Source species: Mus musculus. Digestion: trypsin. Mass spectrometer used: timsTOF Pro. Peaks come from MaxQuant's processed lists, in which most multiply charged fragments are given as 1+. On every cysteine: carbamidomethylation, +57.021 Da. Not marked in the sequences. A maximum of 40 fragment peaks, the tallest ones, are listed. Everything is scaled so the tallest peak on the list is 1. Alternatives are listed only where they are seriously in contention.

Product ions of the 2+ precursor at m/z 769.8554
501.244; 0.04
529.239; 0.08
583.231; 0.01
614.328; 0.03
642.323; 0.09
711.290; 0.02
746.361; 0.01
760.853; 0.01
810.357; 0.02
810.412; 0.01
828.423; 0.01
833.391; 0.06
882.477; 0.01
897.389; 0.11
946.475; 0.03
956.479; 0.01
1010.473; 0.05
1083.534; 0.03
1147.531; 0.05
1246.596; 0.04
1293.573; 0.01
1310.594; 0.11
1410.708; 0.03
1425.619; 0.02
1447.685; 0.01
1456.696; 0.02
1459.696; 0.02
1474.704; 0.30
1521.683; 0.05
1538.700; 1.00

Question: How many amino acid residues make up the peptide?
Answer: A total of 12 residues.

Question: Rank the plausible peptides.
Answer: LDYHISVQNM[Oxidation]M[Oxidation]R
Match probability: 0.99
Lower-ranked matches: -

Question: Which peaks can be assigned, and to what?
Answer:
1538.700: prec
897.389: y7
1310.594: y10
642.323: b5
529.239: b4
833.391: y7-64
1147.531: y9
1010.473: y8
501.244: a4
1246.596: y10-64
946.475: y8-64
1083.534: y9-64
614.328: a5
711.290: y5
810.357: y6
1425.619: y11
1293.573: y10-17
828.423: b7
583.231: y4
810.412: b7-18
746.361: y6-64
760.853: prec-18(2+)
956.479: b8

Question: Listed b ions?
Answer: b4, b5, b7 and b8.

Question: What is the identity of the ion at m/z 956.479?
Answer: The peak at m/z 956.479 is the ion b8, which here means the first 8 residues (LDYHISVQ), charge 1+.

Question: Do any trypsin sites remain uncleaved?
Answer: No missed cleavages.